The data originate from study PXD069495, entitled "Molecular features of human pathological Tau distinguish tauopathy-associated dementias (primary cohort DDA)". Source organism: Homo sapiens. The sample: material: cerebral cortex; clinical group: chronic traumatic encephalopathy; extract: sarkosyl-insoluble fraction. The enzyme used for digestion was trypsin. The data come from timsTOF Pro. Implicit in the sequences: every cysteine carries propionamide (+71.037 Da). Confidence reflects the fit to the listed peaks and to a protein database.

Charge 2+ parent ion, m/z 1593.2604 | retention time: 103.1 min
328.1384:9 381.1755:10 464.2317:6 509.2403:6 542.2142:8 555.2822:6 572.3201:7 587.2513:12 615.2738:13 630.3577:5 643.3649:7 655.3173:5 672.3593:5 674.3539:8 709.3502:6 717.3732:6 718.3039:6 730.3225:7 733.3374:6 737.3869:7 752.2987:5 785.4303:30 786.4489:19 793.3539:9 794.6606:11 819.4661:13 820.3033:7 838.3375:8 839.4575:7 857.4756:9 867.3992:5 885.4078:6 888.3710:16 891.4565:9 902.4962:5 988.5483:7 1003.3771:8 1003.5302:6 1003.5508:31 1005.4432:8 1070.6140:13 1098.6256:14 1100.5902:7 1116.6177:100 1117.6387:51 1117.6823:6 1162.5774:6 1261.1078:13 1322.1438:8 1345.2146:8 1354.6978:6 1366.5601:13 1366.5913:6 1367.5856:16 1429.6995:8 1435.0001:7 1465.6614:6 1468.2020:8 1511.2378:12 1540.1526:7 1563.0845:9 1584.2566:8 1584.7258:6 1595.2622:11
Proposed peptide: TLTEINIAFLPYESQVYSLDSADSFQSF
Confidence: 90%
Other candidates: none in contention
Mods: none | Calculated monoisotopic mass: 3184.5128 Da | Error: -2.1 ppm | Share of listed intensity explained: 36% | Backbone bonds with an ion: 9 of 27 | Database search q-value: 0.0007 | From protein: Syntaxin-binding protein 1 (STXBP1, P61764) | Measured neutral mass: 3184.506 Da | Termini: one end was not made by the enzyme | Order taken from the database: T1-N6, A8-F9, P11-Q15, Y17-D20, S21-D23, S24-F25, Q26-F28
What each peak is: 381.1755: y3; 615.2738: y5; 888.3710: y8; 1366.5913: y12; 1465.6614: y13; 672.3593: b6; 785.4303: b7; 1003.5508: b9; 1116.6177: b10; 655.3173: b6-NH3; 839.4575: b8-NH3; 1098.6256: b10-H2O; 1584.2566: precursor-H2O^2+; 1584.7258: precursor-NH3^2+